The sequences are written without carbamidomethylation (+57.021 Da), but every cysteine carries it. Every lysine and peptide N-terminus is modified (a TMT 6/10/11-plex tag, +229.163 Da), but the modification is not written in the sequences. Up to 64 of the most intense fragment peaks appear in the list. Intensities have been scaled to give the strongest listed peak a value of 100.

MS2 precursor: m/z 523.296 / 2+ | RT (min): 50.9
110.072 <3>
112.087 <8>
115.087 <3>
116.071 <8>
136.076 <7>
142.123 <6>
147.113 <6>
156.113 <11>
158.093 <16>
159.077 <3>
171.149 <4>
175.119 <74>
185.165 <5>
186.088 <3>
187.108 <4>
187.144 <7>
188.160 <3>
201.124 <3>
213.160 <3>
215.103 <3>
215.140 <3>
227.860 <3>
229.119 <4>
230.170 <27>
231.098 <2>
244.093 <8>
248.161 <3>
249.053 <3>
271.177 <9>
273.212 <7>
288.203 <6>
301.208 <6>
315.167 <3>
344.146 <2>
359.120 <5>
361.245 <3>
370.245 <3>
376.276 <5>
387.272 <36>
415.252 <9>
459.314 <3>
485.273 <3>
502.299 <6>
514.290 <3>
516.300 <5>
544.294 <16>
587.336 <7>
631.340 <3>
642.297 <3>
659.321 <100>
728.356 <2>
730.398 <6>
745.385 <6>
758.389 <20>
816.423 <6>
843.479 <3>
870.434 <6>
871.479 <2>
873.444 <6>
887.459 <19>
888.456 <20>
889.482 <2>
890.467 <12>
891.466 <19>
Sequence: ANEDVLR
Conf.: 0.99
Close rivals: -
Mods: only the fixed ones; Elemental formula: C41[13C]4H77N12[15N]O15; Calculated mass: 1044.5767 Da; Matched intensity: 68%; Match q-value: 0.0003; Protein match: 2-oxoglutarate dehydrogenase, mitochondrial (Ogdh1, Q8IQQ0); Position in protein: 168-174
Fragment assignments:
110.072 <3> (?)
112.087 <8> (immonium R-NH3)
115.087 <3> (?)
116.071 <8> (?)
136.076 <7> (?)
142.123 <6> (?)
147.113 <6> (?)
156.113 <11> (?)
158.093 <16> (y1-NH3)
159.077 <3> (?)
171.149 <4> (?)
175.119 <74> (y1)
185.165 <5> (internal VL-CO)
186.088 <3> (?)
187.108 <4> (internal DV-CO)
187.144 <7> (?)
188.160 <3> (?)
201.124 <3> (?)
213.160 <3> (internal VL)
215.103 <3> (internal DV)
215.140 <3> (?)
227.860 <3> (?)
229.119 <4> (?)
230.170 <27> (whole tag)
231.098 <2> (?)
244.093 <8> (internal NE)
248.161 <3> (?)
249.053 <3> (?)
271.177 <9> (y2-NH3)
273.212 <7> (a1)
288.203 <6> (y2)
301.208 <6> (b1)
315.167 <3> (?)
344.146 <2> (internal EDV)
359.120 <5> (internal NED)
361.245 <3> (?)
370.245 <3> (y3-NH3)
376.276 <5> (?)
387.272 <36> (y3)
415.252 <9> (b2)
459.314 <3> (?)
485.273 <3> (y4-NH3)
502.299 <6> (y4)
514.290 <3> (prec-H2O²⁺)
516.300 <5> (a3)
544.294 <16> (b3)
587.336 <7> (?)
631.340 <3> (y5)
642.297 <3> (b4-NH3)
659.321 <100> (b4)
728.356 <2> (y6-NH3)
730.398 <6> (a5)
745.385 <6> (y6)
758.389 <20> (b5)
816.423 <6> (?)
843.479 <3> (a6)
870.434 <6> (?)
871.479 <2> (b6)
873.444 <6> (?)
887.459 <19> (?)
888.456 <20> (?)
889.482 <2> (?)
890.467 <12> (?)
891.466 <19> (?)

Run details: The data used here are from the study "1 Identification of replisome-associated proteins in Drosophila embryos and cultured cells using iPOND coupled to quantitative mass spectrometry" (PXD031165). Organism of origin: Drosophila melanogaster. Recorded for this sample: extract: iPOND streptavidin pull-down of EdU-labelled nascent chromatin; multiplexed conditions: EdU pulse and thymidine chase replicates. enzyme=trypsin. The data were collected using HCD fragmentation.